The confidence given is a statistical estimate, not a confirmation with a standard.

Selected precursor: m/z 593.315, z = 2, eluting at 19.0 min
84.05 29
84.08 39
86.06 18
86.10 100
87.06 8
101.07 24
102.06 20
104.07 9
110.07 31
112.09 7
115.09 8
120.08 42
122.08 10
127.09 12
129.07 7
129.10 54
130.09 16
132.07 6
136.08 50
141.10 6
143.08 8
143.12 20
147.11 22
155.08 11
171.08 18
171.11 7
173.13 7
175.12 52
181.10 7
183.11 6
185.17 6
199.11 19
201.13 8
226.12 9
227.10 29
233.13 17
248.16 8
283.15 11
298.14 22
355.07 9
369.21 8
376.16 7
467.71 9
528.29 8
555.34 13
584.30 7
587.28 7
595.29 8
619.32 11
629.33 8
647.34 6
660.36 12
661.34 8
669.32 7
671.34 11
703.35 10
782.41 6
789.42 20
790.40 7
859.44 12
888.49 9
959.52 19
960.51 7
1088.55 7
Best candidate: PEAVEAEATLR
Est. probability: 99%
Runners-up: none in contention
Modified residues: none
Chemical formula: C50H84N14O19
Theoretical neutral mass: 1184.6037 Da
Bonds covered: 6 of 10
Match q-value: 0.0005
Protein: Dihydropyrimidinase (DPYS, Q14117)
Organism: Homo sapiens
Labelled peaks:
E-H2O immonium: 84.05
L/I immonium: 86.10
E immonium: 102.06
R-NH3 immonium: 112.09
y1: 175.12
a2: 199.11
b2: 227.10
b3: 298.14
prec-H2O(2+): 584.30
y6: 660.36
y7: 789.42
y8: 888.49
y9: 959.52
y10: 1088.55

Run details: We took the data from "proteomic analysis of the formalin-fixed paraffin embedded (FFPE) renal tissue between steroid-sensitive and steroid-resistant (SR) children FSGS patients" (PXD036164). The sample was sourced from Homo sapiens. Recorded for this sample: material: kidney biopsy, formalin-fixed paraffin-embedded; clinical group: focal segmental glomerulosclerosis (children). Enzyme: trypsin. Which instrument and fragmentation? Q Exactive HF and HCD.